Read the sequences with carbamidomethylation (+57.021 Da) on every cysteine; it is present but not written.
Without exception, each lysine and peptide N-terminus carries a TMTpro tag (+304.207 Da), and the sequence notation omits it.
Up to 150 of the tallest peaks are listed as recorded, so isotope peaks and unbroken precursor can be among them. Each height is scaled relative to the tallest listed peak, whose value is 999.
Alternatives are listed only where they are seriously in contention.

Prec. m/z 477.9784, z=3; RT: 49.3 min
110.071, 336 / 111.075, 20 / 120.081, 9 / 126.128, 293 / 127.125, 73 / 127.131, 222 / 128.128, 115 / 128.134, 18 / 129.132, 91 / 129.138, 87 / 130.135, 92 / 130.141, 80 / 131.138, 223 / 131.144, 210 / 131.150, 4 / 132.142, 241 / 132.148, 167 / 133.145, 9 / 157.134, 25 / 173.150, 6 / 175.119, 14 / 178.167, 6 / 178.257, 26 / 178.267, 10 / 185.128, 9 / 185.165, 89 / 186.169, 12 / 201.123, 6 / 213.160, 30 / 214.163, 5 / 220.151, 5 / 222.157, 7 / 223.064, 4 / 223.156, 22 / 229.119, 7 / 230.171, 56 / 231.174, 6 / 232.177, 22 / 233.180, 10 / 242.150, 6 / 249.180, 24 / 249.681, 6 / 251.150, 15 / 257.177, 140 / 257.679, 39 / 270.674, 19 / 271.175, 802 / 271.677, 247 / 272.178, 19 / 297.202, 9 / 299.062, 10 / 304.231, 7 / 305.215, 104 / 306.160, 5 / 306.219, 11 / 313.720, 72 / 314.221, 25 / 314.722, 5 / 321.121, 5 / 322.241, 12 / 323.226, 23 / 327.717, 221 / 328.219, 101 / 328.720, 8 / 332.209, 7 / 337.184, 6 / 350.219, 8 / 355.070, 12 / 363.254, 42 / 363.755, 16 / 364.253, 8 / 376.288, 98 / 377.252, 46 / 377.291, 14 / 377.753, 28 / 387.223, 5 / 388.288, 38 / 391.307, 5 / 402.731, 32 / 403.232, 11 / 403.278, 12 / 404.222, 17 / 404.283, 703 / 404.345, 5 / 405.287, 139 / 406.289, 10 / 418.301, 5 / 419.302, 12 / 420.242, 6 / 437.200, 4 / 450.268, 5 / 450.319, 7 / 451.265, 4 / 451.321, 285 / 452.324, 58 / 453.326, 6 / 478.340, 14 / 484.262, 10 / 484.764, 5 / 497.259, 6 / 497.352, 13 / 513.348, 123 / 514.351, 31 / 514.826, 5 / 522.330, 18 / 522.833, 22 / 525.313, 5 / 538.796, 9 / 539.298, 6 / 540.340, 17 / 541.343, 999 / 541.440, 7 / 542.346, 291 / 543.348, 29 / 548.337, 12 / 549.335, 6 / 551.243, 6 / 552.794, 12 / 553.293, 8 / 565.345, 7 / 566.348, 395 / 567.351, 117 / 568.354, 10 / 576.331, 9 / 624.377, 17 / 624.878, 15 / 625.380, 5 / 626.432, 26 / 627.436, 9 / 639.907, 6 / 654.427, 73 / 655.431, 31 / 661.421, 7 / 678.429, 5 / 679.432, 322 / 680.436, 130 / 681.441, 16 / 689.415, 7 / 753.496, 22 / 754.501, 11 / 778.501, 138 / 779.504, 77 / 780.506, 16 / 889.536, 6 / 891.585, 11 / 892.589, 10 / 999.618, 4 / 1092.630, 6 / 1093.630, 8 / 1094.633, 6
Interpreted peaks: 451.321 y1 +K, 566.348 y2 +D, 679.432 y3 +I, 778.501 y4 +V, 891.585 y5 +I, 514.826 y6^2+ +H, 404.283 b1 +V, 541.343 b2 +H, 271.175 b2^2+, 654.427 b3 +I, 327.717 b3^2+, 753.496 b4 +V, 377.252 b4^2+, 548.337 y2-18, 661.421 y3-18, 376.288 a1, 513.348 a2, 626.432 a3, 185.165 internal IV-28, 201.123 internal ID-28, 213.160 internal IV, 223.156 internal HI-28, 229.119 internal ID, 251.150 internal HI, 350.219 internal HIV, 110.071 imm H, 305.215 intact tag, 126.128 reporter, 127.125 reporter, 127.131 reporter, 128.128 reporter, 128.134 reporter, 129.132 reporter, 129.138 reporter, 130.135 reporter, 130.141 reporter, 131.138 reporter, 131.144 reporter, 131.150 reporter, 132.142 reporter, 132.148 reporter, 133.145 reporter, 111.075 imm H isotope, 186.169 internal IV-28 isotope, 214.163 internal IV isotope, 271.677 b2^2+ isotope, 272.178 b2^2+ 2nd isotope, 306.219 intact tag isotope, 328.219 b3^2+ isotope, 328.720 b3^2+ 2nd isotope, 377.291 a1 isotope, 377.753 b4^2+ isotope, 405.287 b1 isotope, 406.289 b1 2nd isotope, 452.324 y1 isotope, 453.326 y1 2nd isotope, 514.351 a2 isotope, 542.346 b2 isotope, 543.348 b2 2nd isotope, 549.335 y2-18 isotope, 567.351 y2 isotope, 568.354 y2 2nd isotope, 627.436 a3 isotope, 655.431 b3 isotope, 680.436 y3 isotope, 681.441 y3 2nd isotope, 754.501 b4 isotope, 779.504 y4 isotope, 780.506 y4 2nd isotope, 892.589 y5 isotope
Interpretation: VHIVIDK, 0.99
Modified residues: only the fixed ones; Molecular formula: C54[13C]14H116N12[15N]4O16; Theoretical neutral mass: 1430.9106 Da; Precursor error: +1.9 ppm; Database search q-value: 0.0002; Species: Mus musculus

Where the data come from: Species: Mus musculus. Sample details: material: heart. Digestion was done with trypsin. These are HCD spectra acquired on Orbitrap Fusion Lumos.